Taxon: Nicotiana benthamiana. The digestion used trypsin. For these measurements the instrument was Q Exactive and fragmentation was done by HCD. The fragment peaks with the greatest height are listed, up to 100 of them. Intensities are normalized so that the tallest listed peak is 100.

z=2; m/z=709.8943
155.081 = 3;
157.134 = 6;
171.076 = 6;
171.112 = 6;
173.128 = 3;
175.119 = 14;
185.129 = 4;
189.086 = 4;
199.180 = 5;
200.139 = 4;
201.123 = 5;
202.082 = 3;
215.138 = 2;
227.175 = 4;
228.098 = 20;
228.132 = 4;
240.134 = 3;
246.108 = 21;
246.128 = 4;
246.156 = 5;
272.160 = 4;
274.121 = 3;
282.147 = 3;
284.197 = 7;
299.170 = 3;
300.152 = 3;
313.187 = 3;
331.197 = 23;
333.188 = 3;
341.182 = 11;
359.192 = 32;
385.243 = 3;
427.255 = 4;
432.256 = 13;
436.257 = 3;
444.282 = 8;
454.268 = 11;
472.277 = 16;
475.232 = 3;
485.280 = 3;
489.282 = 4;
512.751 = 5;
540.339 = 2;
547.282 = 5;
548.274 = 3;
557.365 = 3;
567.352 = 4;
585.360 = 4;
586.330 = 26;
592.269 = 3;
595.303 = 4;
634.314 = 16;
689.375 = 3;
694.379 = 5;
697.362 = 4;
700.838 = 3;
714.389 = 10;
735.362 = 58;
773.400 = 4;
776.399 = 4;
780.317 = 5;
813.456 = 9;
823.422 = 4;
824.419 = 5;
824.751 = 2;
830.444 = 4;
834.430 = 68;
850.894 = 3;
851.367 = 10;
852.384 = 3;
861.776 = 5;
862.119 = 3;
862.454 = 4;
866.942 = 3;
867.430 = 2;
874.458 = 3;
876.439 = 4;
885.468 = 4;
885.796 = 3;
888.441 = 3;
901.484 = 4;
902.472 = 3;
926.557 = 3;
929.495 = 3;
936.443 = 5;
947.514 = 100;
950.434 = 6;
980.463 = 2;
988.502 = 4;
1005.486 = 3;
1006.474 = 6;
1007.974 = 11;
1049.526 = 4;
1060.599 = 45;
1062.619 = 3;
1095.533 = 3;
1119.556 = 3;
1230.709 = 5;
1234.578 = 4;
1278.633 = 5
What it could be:
  STGLILVTSDVSAR: 99%
Mass error: -2.5 ppm
Order not shown by the fragments: S1-T2
Ion assignments:
| m/z | ion |
|---|---|
| 175.119 | y(1) |
| 246.156 | y(2) |
| 333.188 | y(3) |
| 432.256 | y(4) |
| 547.282 | y(5) |
| 634.314 | y(6) |
| 735.362 | y(7) |
| 834.430 | y(8) |
| 947.514 | y(9) |
| 1060.599 | y(10) |
| 1230.709 | y(12) |
| 189.086 | b(2) |
| 246.108 | b(3) |
| 359.192 | b(4) |
| 472.277 | b(5) |
| 585.360 | b(6) |
| 171.076 | b(2)-H2O |
| 228.098 | b(3)-H2O |
| 341.182 | b(4)-H2O |
| 454.268 | b(5)-H2O |
| 567.352 | b(6)-H2O |
| 331.197 | a(4) |
| 444.282 | a(5) |
| 557.365 | a(6) |
| 171.112 | internal-GL |
| 173.128 | internal-VT-CO |
| 199.180 | internal-LI-CO |
| 201.123 | internal-VT |
| 227.175 | internal-LI |
| 272.160 | internal-TGL |
| 284.197 | internal-GLI |
| 385.243 | internal-TGLI |